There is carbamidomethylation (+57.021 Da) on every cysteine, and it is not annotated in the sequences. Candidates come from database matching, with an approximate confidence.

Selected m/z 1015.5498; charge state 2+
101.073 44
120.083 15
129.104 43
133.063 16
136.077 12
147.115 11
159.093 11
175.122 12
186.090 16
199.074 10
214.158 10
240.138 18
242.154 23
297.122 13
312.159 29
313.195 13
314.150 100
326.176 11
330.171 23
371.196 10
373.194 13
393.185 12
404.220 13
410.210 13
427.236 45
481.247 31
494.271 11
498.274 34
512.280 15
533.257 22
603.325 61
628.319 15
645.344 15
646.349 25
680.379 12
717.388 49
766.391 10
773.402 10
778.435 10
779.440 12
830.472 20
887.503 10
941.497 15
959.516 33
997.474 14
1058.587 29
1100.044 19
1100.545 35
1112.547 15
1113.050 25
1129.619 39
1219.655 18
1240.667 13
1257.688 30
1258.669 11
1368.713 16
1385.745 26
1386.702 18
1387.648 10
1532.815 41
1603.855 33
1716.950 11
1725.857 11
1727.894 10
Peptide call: NAQLAFQQAVEIALEQEK
Est. probability: 0.99
Formula: C89H144N24O30 | Calculated monoisotopic mass: 2029.0480 Da | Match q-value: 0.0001 | Protein's organism: Carnobacterium maltaromaticum | Observed mass: 2029.085 Da | Residues the ladder does not order: N1-A2, L14-E15, Q16-E17
What each peak is: 101.073 imm Q, 120.083 imm F, 129.104 y1-H2O+, 147.115 y1+, 186.090 b2+, 214.158 int QL-CO, 242.154 int QL, 297.122 b3-NH3+, 314.150 b3+, 371.196 int LEQ, 404.220 y3+, 410.210 b4-NH3+, 427.236 b4+, 481.247 b5-NH3+, 498.274 b5+, 628.319 b6-NH3+, 645.344 b6+, 646.349 y5+, 717.388 y6+, 773.402 b7+, 830.472 y7+, 941.497 y8-H2O+, 959.516 y8+, 1058.587 y9+, 1129.619 y10+, 1240.667 y11-NH3+, 1257.688 y11+, 1368.713 y12-NH3+, 1385.745 y12+, 1532.815 y13+, 1603.855 y14+, 1716.950 y15+

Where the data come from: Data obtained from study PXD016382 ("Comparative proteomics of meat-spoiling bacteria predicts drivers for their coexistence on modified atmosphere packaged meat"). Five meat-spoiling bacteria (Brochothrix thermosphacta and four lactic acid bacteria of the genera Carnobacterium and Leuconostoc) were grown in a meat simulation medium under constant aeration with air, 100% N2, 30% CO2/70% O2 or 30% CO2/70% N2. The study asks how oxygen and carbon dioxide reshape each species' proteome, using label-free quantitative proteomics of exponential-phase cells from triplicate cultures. Experimental condition: material: bacterial cells; medium: meat simulation medium; time: exponential growth phase. Protease for the digest: trypsin. Spectra from Q Exactive HF-X, fragmentation method HCD.